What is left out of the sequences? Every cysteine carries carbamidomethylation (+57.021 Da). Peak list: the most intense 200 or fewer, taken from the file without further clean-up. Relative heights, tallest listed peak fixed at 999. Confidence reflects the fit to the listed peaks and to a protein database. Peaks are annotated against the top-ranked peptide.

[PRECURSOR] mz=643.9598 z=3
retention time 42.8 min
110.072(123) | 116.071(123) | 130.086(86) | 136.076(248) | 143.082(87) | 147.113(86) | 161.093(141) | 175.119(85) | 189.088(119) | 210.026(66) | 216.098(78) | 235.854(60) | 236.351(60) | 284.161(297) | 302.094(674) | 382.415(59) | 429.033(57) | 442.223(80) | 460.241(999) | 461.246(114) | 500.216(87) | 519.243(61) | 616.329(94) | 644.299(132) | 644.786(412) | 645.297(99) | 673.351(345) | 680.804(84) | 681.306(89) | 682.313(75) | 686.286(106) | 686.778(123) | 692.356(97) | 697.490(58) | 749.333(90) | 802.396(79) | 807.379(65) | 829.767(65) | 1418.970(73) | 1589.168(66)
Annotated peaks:
y1+ 147.113
y4+ 460.241
y6+ 616.329
y7+ 673.351
y8+ 802.396
y12++ 680.804
y13++ 749.333
b2+ 189.088
b8++ 500.216
b12++ 686.286
y1-NH3+ 130.086
b3-H2O+ 284.161
a2+ 161.093
Imm-H 110.072
Imm-Y 136.076
y4+ isotope 461.246
y12++ isotope 681.306
Peptide candidates:
#1 STLMHHYEEEGGVPSEK	99%
PTMs: none | Calculated monoisotopic mass: 1928.8574 Da | Error: +0.1 ppm | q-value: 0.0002 | Measured neutral mass: 1928.858 Da | Order not shown by the fragments: S1-T2, L3-M4, H6-E8, P14-E16

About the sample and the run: Biological source: Arabidopsis thaliana. Tissues homogenized, trypsin digested; full proteome fractionated by hydrophilic strong anion exchange (24 fractions), phosphopeptides IMAC-enriched and basic RP fractionated; native SEC (Superose 6, 80 fractions); DDA on Q Exactive HF. Sample conditions: strain: Columbia-0; genotype: wild type. The proteins underwent trypsin digestion. The fragmentation method was HCD, and the measurements were made on Q Exactive HF.